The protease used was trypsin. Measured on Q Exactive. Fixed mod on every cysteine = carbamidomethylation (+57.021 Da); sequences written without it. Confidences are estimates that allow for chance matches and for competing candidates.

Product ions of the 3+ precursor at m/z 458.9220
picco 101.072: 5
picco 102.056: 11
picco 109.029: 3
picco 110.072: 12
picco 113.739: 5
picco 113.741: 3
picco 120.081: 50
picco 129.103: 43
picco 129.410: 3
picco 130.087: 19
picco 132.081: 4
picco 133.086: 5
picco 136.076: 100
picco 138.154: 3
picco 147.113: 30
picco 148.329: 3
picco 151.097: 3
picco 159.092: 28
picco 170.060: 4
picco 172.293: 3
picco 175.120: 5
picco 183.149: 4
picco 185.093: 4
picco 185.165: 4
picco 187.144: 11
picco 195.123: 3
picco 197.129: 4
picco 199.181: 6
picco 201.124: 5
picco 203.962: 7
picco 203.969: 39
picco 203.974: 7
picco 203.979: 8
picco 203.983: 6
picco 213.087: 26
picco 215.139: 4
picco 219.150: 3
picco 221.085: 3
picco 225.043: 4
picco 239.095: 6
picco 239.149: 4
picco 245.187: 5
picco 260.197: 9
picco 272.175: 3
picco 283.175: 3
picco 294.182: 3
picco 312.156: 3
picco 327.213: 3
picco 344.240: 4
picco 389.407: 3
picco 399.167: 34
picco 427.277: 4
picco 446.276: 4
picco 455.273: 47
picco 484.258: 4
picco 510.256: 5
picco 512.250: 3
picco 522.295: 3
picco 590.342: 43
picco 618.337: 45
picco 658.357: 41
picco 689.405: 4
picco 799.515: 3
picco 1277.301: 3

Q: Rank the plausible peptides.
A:
  RIGQYVPDWIK, near certain

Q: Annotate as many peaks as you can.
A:
147.113,y1
260.197,y2
446.276,y3
658.357,y5
327.213,b3
455.273,b4
618.337,b5
129.103,y1-H2O
130.087,y1-NH3
427.277,a4
590.342,a5
185.093,int(PD-CO)
197.129,int(VP)
213.087,int(PD)
312.156,int(VPD)
399.167,int(PDW)
512.250,int(PDWI)
101.072,imm Q
136.076,imm Y
159.092,imm W

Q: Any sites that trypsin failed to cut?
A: 1, namely after R1.

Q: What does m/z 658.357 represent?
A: Peak m/z 658.357 -> y5: the last 5 residues (PDWIK), charge 1+.

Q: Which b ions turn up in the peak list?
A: b3, b4 and b5.

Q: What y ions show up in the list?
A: y1, y2, y3 and y5.